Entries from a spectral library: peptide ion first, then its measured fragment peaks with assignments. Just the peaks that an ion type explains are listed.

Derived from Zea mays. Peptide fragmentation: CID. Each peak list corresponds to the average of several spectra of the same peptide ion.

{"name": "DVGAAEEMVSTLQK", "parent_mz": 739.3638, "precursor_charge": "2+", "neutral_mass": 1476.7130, "msms": [[215.0975, 21.7, "b2"], [272.1195, 47.9, "b3"], [275.1673, 13.7, "y2"], [315.1604, 16.3, "a4"], [343.1552, 38.1, "b4"], [386.1961, 16.7, "a5"], [388.2494, 18.8, "y3"], [414.1924, 48.9, "b5"], [489.2944, 27.2, "y4"], [543.2332, 23.5, "b6"], [559.2750, 14.8, "y10-18^2"], [576.3270, 81.5, "y5"], [632.3034, 18.2, "y12^2"], [672.2752, 26.4, "b7"], [675.3926, 73.0, "y6"], [803.3158, 25.2, "b8"], [806.4334, 100.0, "y7"], [935.4741, 97.0, "y8"], [1064.5179, 74.7, "y9"], [1135.5566, 72.1, "y10"], [1206.5818, 16.1, "y11"], [1263.6150, 37.8, "y12"]]}
Conf.: secure

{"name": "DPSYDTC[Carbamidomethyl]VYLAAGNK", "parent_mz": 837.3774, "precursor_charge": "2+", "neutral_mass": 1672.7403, "msms": [[282.1045, 51.0, "b3-18"], [300.1142, 18.8, "b3"], [318.1682, 16.8, "y3"], [389.2068, 82.3, "y4"], [445.1632, 44.4, "b4-18"], [460.2440, 92.9, "y5"], [463.1770, 19.9, "b4"], [573.3249, 60.8, "y6"], [578.2012, 100.0, "b5"], [651.2567, 13.4, "a6"], [679.2485, 43.0, "b6"], [687.8181, 18.1, "y12^2"], [731.3264, 18.4, "y13^2"], [736.3898, 82.7, "y7"], [779.8586, 22.6, "y14^2"], [828.3700, 54.5, "p-18^2"], [828.8659, 71.2, "p-17^2"], [835.4486, 15.5, "y8"], [839.2835, 31.1, "b7"], [910.3530, 13.6, "a8"], [920.3256, 22.2, "b8-18"], [938.3522, 28.2, "b8"], [995.4899, 31.3, "y9"], [996.4808, 23.8, "y9 isotope"], [997.4999, 13.5, "y9 2nd isotope"], [1096.5328, 61.6, "y10"], [1101.3992, 30.8, "b9"], [1211.5596, 60.5, "y11"]]}
Conf.: secure

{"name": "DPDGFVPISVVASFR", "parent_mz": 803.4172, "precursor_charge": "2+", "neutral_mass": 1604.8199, "msms": [[328.1085, 4.4, "b3"], [385.1297, 10.4, "b4"], [417.1705, 3.4, "int PDGF"], [480.2468, 3.5, "y4"], [488.2768, 3.5, "y9^2"], [504.2014, 21.9, "a5"], [514.1866, 4.7, "b5-18"], [532.1955, 50.0, "b5"], [579.3166, 5.6, "y5"], [603.2678, 18.6, "a6"], [613.2517, 4.9, "b6-18"], [631.2627, 66.6, "b6"], [678.3841, 3.9, "y6"], [745.8982, 5.5, "y14^2"], [765.4155, 10.4, "y7"], [878.4973, 4.3, "y8"], [975.5482, 100.0, "y9"], [1074.6160, 17.0, "y10"], [1221.6857, 2.9, "y11"]]}
Conf.: secure

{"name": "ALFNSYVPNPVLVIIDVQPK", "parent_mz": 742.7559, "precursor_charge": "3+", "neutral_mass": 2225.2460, "msms": [[309.1511, 15.8, "int PNP"], [446.2327, 17.3, "b4"], [521.2982, 21.7, "int PNPVL"], [533.2613, 27.8, "b5"], [586.3084, 49.6, "y5"], [679.3088, 33.3, "b6-17"], [696.3159, 29.0, "b6"], [699.3947, 99.2, "y6"], [716.4189, 17.5, "y13^2"], [795.3930, 38.0, "b7"], [796.3865, 19.9, "b7 isotope"], [812.4754, 100.0, "y7"], [911.5449, 93.1, "y8"], [1006.4917, 79.1, "b9"], [1024.6274, 95.8, "y9"], [1202.5978, 17.7, "b11"]]}
Conf.: secure